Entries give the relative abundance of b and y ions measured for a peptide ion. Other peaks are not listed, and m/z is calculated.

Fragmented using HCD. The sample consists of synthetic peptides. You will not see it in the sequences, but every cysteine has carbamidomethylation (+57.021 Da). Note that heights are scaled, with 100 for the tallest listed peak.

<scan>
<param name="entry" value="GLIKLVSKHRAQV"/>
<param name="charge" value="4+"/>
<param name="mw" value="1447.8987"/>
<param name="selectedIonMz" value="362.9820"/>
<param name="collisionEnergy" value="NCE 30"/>
<peak_mz>118.086 171.113 305.675 369.722 389.244 413.238 426.938 462.772 473.283 519.314 525.376 583.362 610.342 738.437 825.469 924.537</peak_mz>
<int>21 33 25 12 11 64 13 41 20 87 9 100 58 11 41 16</int>
<ann>"y1" "b2" "y5++" "y6++" "y10+++" "y7++" "y11+++" "y8++" "y4" "y9++" "b5" "y10++" "y5" "y6" "y7" "y8"</ann>
</scan>

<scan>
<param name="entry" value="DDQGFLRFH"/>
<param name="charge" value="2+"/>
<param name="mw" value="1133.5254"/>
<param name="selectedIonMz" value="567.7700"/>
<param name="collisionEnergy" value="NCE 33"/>
<peak_mz>156.077 231.061 303.145 359.120 360.203 388.714 416.141 452.743 459.246 510.257 563.210 572.330 719.399 776.420 832.395 904.479 979.463</peak_mz>
<int>100 24 13 7 2 4 11 7 21 8 1 28 15 55 7 6 4</int>
<ann>"y1" "b2" "y2" "b3" "y5++" "y6++" "b4" "y7++" "y3" "y8++" "b5" "y4" "y5" "y6" "b7" "y7" "b8"</ann>
</scan>

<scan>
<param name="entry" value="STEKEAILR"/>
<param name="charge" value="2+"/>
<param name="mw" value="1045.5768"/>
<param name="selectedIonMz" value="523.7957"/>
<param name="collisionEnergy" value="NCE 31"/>
<peak_mz>175.119 189.087 288.203 318.130 365.235 401.287 429.756 446.225 472.324 480.280 575.267 601.367 646.304 729.462 759.388 858.504 872.472</peak_mz>
<int>28 23 13 5 25 12 33 4 51 35 10 100 5 51 6 42 4</int>
<ann>"y1" "b2" "y2" "b3" "y6++" "y3" "y7++" "b4" "y4" "y8++" "b5" "y5" "b6" "y6" "b7" "y7" "b8"</ann>
</scan>

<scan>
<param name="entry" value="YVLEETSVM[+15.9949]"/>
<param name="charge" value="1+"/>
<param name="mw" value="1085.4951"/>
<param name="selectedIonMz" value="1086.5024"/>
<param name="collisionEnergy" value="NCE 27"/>
<peak_mz>166.053 263.139 265.122 352.154 376.223 453.201 505.266 582.244 634.308 711.287 735.356 822.388 824.371 921.456</peak_mz>
<int>81 65 76 42 42 100 69 31 76 19 58 33 28 19</int>
<ann>"y1" "b2" "y2" "y3" "b3" "y4" "b4" "y5" "b5" "y6" "b6" "b7" "y7" "b8"</ann>
</scan>

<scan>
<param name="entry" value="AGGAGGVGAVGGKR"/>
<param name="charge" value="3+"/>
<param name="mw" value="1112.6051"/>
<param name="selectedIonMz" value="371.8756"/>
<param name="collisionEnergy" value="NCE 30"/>
<peak_mz>129.066 175.119 186.087 209.132 257.124 258.666 294.185 303.214 314.146 322.696 360.235 372.230 400.741 417.257 429.251 464.770 493.281 516.325 521.791 527.257 587.362 644.384 743.452 800.474 857.495</peak_mz>
<int>30 16 32 2 2 7 4 1 1 24 6 17 11 56 38 7 5 36 6 2 19 100 10 8 10</int>
<ann>"b2" "y1" "b3" "y4++" "b4" "y5++" "y6++" "y2" "b5" "y7++" "y3" "y8++" "y9++" "y4" "y10++" "y11++" "y12++" "y5" "y13++" "b8" "y6" "y7" "y8" "y9" "y10"</ann>
</scan>

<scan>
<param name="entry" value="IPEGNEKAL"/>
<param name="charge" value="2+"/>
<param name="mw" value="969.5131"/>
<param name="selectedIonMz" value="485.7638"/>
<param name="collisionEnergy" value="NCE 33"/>
<peak_mz>132.102 203.139 211.144 331.234 340.187 420.217 429.222 460.277 574.320 631.341 640.294 760.384 768.389 839.426 857.436</peak_mz>
<int>7 12 5 5 2 7 100 2 1 19 4 19 3 2 27</int>
<ann>"y1" "y2" "b2" "y3" "b3" "b8++" "y8++" "y4" "y5" "y6" "b6" "y7" "b7" "b8" "y8"</ann>
</scan>

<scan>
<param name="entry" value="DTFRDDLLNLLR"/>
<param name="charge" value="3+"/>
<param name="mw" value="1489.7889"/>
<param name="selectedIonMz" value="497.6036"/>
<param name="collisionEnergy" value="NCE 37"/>
<peak_mz>175.119 217.082 288.203 401.287 515.330 520.251 564.330 628.414 635.278 637.864 741.498 750.305 863.389 971.552 976.473 1090.516</peak_mz>
<int>27 4 17 19 76 3 2 21 14 12 2 100 36 2 4 2</int>
<ann>"y1" "b2" "y2" "y3" "y4" "b4" "y9++" "y5" "b5" "y10++" "y6" "b6" "b7" "y8" "b8" "b9"</ann>
</scan>

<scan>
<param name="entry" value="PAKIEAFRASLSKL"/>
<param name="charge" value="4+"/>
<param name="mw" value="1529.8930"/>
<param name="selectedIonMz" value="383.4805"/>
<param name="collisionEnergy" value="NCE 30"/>
<peak_mz>132.102 169.097 260.197 297.192 347.229 357.870 410.276 424.575 454.942 467.273 478.621 492.785 496.798 536.301 539.319 547.345 561.319 592.843 610.356 617.861 636.359 992.589 1071.595 1121.631</peak_mz>
<int>100 45 40 44 24 24 26 5 19 10 26 5 44 79 9 6 69 30 10 63 23 11 5 10</int>
<ann>"y1" "b2" "y2" "b3" "y3" "b10+++" "b4" "b12+++" "y12+++" "b13+++" "y13+++" "b9++" "y9++" "b10++" "b5" "y5" "y10++" "b11++" "b6" "y11++" "b12++" "y9" "b10" "y10"</ann>
</scan>

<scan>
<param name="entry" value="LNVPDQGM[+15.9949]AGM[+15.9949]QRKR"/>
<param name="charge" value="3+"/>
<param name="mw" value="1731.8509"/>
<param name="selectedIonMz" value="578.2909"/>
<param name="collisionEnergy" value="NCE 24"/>
<peak_mz>175.119 228.134 327.203 533.766 597.795 655.309 703.835 753.369 810.391</peak_mz>
<int>1 60 14 2 7 5 100 13 4</int>
<ann>"y1" "b2" "b3" "y9++" "y10++" "y11++" "y12++" "y13++" "y14++"</ann>
</scan>

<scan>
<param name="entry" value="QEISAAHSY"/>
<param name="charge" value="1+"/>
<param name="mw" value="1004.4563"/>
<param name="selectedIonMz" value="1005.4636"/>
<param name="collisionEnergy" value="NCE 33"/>
<peak_mz>258.108 269.113 371.193 406.172 477.209 529.262 548.246 600.299 635.278 737.358 748.362 824.390</peak_mz>
<int>15 6 12 100 25 5 13 14 25 19 12 17</int>
<ann>"b2" "y2" "b3" "y3" "y4" "b5" "y5" "b6" "y6" "b7" "y7" "b8"</ann>
</scan>

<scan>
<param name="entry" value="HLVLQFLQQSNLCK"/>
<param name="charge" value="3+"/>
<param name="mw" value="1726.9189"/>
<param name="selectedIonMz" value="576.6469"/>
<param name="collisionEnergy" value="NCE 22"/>
<peak_mz>147.113 251.150 296.184 307.143 350.219 369.719 375.184 420.228 426.261 439.213 463.303 490.290 495.755 534.270 554.319 569.290 591.361 597.835 621.302 654.857 711.399 738.430 749.361 791.414 851.514 877.420 979.572 990.504 1137.572</peak_mz>
<int>8 3 15 14 4 35 8 7 44 20 6 8 12 8 10 5 45 6 35 2 18 100 50 3 28 68 8 9 6</int>
<ann>"y1" "b2" "b5++" "y2" "b3" "b6++" "y6++" "y3" "b7++" "y7++" "b4" "b8++" "y8++" "y4" "b9++" "y9++" "b5" "b10++" "y5" "b11++" "b12++" "b6" "y6" "b13++" "b7" "y7" "b8" "y8" "y9"</ann>
</scan>

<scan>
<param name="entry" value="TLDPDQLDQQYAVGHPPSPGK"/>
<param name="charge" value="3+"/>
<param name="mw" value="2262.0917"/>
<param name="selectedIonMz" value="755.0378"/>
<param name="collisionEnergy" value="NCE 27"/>
<peak_mz>147.113 215.139 301.187 330.166 388.706 438.240 473.759 555.291 582.325 683.349 719.383 740.863 776.405 783.388 797.405 861.434 875.473 918.947 946.510 967.474 1024.987 1109.574 1237.632 1365.691 1480.718</peak_mz>
<int>6 44 10 42 3 4 4 5 49 6 5 17 19 4 21 13 10 15 16 100 62 13 4 4 3</int>
<ann>"y1" "b2" "y3" "b3" "y8++" "y9++" "y10++" "y11++" "y6" "y13++" "y7" "y14++" "y8" "b7" "y15++" "y16++" "y9" "y17++" "y10" "y18++" "y19++" "y11" "y12" "y13" "y14"</ann>
</scan>

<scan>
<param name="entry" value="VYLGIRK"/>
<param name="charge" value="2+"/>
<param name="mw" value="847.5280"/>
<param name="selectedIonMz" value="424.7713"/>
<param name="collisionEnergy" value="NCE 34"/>
<peak_mz>147.113 263.139 293.705 303.214 375.237 416.298 473.319 586.404 749.467</peak_mz>
<int>10 22 7 2 8 3 56 100 42</int>
<ann>"y1" "b2" "y5++" "y2" "y6++" "y3" "y4" "y5" "y6"</ann>
</scan>